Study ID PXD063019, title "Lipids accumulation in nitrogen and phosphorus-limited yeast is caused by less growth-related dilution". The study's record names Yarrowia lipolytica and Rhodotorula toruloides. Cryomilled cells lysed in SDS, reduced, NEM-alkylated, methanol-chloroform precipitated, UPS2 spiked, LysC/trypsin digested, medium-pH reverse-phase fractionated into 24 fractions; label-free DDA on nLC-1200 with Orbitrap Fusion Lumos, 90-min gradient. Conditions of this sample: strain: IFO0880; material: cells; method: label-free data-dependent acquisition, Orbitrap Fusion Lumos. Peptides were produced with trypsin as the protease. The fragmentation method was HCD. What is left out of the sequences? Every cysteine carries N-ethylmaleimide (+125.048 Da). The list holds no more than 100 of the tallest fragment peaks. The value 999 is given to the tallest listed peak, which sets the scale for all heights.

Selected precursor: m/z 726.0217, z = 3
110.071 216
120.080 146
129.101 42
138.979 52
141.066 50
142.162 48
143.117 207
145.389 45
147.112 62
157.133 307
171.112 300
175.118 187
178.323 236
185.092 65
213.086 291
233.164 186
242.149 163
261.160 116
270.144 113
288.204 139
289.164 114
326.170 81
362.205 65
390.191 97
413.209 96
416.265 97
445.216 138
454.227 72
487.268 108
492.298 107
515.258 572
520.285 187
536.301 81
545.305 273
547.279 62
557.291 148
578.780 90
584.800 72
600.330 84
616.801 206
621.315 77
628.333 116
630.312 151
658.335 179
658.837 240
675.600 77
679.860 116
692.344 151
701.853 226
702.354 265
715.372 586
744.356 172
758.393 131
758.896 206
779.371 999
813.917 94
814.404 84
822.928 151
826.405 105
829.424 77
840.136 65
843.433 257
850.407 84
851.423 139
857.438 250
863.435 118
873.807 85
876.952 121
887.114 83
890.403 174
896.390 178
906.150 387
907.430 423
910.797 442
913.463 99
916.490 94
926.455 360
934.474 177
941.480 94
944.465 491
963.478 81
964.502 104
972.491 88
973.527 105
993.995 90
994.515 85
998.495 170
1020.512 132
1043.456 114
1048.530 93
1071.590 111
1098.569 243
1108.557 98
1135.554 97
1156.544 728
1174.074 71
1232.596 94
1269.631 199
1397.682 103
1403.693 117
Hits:
#1 IFTMHGGLSPDLQSM[Oxidation]EQIR: very strong, 99%
Molecular formula: C93H150N26O30S2
Precursor error: -0.9 ppm
Matched intensity: 44%
Bond coverage: 15 of 18
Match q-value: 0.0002
Precursor neutral mass: 2175.043 Da
Stretches of unproven order: I1-F2, M4-H5
Annotation:
110.071: immonium H
120.080: immonium F
175.118: y1
233.164: a2
261.160: b2
288.204: y2
326.170: internal PDL
362.205: b3
390.191: y6^2
416.265: y3
445.216: y7-H2O^2
454.227: y7^2
545.305: y4
578.780: b11^2
584.800: y10-CH4SO^2
616.801: y10^2
630.312: b5
692.344: y5
715.372: y6-CH4SO
744.356: b7
779.371: y6
843.433: y7-CH4SO
857.438: b8
890.403: y7-NH3
907.430: y7
926.455: b9-H2O
944.465: b9
1020.512: y8
1135.554: y9
1156.544: b11
1232.596: y10
1269.631: b12
1397.682: b13